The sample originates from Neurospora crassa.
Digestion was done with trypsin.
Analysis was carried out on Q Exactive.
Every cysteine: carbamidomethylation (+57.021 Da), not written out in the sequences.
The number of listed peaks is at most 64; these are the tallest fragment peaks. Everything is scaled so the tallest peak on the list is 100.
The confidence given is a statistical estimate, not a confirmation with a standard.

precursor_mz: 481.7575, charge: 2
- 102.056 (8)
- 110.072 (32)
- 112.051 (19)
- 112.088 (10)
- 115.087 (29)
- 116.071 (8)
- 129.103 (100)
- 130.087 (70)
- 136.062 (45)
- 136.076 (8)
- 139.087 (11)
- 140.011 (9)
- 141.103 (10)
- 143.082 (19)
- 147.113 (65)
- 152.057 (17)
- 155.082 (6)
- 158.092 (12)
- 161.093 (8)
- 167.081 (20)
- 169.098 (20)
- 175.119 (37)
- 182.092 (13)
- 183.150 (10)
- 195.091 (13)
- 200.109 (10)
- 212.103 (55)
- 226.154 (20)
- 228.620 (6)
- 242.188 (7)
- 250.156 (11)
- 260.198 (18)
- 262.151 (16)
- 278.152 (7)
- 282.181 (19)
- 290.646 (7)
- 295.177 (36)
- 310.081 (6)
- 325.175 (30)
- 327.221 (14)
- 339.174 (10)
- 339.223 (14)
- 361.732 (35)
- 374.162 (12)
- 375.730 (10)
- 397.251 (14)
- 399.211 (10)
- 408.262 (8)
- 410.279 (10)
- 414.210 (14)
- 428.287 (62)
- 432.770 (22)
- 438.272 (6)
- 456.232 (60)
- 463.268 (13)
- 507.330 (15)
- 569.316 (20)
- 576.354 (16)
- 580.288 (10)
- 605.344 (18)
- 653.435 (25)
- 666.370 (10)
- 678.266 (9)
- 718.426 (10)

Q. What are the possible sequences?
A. AAS(ph)PKPALK (confidence 99%)

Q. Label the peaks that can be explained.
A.
mz,ion
115.09,a2
129.10,y1-H2O
130.09,y1-NH3
143.08,b2
147.11,y1
212.10,b3-H3PO4
242.19,y2-H2O
260.20,y2
282.18,internal-PAL
310.08,b3
327.22,y6^2
361.73,y7-H3PO4^2
397.25,y8-H3PO4^2
410.28,y4-H2O
428.29,y4
432.77,precursor-H3PO4^2
507.33,internal-PKPAL
605.34,b7-H3PO4
653.44,y6
718.43,b8-H3PO4

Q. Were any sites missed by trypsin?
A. There are none.

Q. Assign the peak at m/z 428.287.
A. The identity of the m/z 428.287 peak is y4: the last 4 residues (PALK), charge 1+.